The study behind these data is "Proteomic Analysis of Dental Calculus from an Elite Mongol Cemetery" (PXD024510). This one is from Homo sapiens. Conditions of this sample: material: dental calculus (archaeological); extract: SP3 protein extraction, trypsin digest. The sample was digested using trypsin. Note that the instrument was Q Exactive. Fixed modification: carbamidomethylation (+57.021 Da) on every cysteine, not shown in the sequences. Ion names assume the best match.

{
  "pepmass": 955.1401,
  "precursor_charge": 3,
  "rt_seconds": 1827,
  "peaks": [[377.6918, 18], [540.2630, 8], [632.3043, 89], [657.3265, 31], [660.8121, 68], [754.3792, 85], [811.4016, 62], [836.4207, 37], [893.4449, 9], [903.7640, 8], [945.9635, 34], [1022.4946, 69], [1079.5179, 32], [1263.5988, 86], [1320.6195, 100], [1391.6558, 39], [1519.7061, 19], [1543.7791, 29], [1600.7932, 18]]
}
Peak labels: -
Best hit: none found